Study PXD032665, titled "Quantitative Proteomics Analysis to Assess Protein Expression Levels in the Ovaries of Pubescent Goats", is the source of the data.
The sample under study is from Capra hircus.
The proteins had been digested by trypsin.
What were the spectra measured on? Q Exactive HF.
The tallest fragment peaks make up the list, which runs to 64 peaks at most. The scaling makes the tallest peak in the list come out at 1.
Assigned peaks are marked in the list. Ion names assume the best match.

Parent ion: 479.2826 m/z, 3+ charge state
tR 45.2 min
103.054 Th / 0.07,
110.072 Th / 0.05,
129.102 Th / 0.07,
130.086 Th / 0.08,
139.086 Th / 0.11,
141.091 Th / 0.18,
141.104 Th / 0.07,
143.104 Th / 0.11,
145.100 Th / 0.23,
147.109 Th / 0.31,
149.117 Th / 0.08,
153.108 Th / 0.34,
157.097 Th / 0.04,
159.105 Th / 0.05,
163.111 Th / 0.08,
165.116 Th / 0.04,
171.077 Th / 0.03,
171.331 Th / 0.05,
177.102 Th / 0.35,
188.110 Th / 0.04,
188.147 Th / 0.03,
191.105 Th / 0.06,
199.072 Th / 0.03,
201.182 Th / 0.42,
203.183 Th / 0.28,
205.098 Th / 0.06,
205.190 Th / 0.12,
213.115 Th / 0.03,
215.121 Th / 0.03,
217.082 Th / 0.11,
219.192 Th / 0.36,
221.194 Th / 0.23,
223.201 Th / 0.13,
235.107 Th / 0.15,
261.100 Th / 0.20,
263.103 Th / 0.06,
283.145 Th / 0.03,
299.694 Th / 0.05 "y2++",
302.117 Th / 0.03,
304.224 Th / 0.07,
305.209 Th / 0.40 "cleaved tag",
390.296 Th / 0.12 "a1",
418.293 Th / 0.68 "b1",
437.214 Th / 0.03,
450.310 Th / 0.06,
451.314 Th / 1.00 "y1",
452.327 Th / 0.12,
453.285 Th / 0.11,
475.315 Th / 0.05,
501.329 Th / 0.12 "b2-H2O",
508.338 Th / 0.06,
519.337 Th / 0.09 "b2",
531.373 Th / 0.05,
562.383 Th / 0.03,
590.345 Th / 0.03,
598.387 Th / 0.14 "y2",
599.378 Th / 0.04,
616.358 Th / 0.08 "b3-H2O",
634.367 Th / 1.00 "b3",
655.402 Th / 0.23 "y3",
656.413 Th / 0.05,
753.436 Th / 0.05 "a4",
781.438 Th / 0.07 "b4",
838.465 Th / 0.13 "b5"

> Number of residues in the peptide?
7 residues in total.

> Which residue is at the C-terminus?
K, that is, lysine.

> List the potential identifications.
(+304.21)-ITDFGFK(+304.21) (firm)